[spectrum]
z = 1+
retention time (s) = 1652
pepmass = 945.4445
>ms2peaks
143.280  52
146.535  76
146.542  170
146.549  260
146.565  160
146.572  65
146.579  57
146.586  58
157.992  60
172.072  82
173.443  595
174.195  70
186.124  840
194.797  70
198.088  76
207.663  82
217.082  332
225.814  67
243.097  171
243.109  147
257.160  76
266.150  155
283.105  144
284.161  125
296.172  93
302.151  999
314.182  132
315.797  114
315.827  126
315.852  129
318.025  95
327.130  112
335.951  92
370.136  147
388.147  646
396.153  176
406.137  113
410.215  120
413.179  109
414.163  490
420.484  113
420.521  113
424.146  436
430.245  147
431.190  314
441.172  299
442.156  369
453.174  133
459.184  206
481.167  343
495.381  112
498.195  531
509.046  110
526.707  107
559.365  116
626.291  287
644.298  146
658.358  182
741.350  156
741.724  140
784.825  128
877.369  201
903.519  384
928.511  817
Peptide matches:
1. SENGAGKPW (confidence 99%)
Elemental formula: C41H60N12O14
Cleavages seen: 6 of 8
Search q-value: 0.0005
Protein: Large subunit GTPase 1 homolog (LSG1, Q9H089)
Residues: 629-637
Taxon: Homo sapiens
Precursor neutral mass: 944.437 Da
Residues the ladder does not order: S1-E2, N3-G4
Peak annotations: b_2 217.082, int NGA 243.109, int AGK 257.160, y_2 302.151, int GAGK 314.182, b_4-H2O 370.136, b_4 388.147, y_3 430.245, a_5 431.190, b_5-H2O 441.172, b_5-NH3 442.156, b_5 459.184, b_6-H2O 498.195, b_7-H2O 626.291, b_7 644.298, b_8 741.350

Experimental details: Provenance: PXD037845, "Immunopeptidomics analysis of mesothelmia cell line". This one is from Homo sapiens. Sample preparation did not include digestion with a protease. MS used: Orbitrap Fusion.